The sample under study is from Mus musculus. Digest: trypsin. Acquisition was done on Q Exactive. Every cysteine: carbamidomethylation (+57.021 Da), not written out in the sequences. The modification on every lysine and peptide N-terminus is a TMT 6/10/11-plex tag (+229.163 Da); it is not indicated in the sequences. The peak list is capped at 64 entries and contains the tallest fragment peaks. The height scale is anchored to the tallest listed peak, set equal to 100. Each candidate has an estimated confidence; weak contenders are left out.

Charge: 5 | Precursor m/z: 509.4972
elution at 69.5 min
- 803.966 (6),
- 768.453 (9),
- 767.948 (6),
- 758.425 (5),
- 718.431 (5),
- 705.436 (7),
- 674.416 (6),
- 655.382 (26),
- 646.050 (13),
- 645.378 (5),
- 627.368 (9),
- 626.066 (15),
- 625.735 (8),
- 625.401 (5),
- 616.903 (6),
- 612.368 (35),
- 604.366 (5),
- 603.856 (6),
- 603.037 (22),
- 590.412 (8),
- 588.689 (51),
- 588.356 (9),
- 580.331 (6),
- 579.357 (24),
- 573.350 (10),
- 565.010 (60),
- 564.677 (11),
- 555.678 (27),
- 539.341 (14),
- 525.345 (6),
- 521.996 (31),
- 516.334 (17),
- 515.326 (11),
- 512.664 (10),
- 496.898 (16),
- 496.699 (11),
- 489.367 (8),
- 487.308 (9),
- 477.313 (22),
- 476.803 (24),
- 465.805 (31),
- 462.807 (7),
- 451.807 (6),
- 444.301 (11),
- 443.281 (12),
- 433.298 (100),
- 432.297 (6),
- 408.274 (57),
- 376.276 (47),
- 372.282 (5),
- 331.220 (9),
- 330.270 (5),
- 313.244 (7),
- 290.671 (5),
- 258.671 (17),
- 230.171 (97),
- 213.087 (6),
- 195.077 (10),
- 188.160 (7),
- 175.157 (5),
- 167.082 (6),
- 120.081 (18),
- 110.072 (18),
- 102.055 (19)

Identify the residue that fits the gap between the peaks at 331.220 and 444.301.
It works out to 113.081, which fits leucine or isoleucine (L/I) (residue mass 113.084).

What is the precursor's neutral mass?
By the relation M = (m/z − 1.00728) × 5, M is 2542.450 Da.

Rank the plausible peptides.
TIEKFEKEAAEM(ox)GK (0.99)

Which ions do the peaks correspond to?
433.30 = y2 | 230.17 = whole tag | 565.01 = b8+++ | 588.69 = b9+++ | 376.28 = y1 | 612.37 = b10+++ | 522.00 = b7+++ | 465.81 = b4++ | 655.38 = b11+++ | 102.06 = immonium E | 120.08 = immonium F | 258.67 = y3-CH4SO++ | 516.33 = y3-CH4SO | 496.90 = precursor-CH4SO^5 isotope | 539.34 = b5++ | 496.70 = precursor-CH4SO^5 | 444.30 = b2 | 573.35 = b3 | 487.31 = internal EK | 331.22 = b1 | 580.33 = y3 | 603.86 = b6++ | 645.38 = y4-CH4SO | 290.67 = y3++

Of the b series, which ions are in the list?
b1, b2, b3, b4, b5, b6, b7, b8, b9, b10 and b11.

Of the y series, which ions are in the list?
y1, y2 and y3.

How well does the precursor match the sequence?
Calculation gives m/z 509.4970, hence an error of +0.3 ppm.

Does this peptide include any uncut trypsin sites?
2 altogether: after K4 and K7.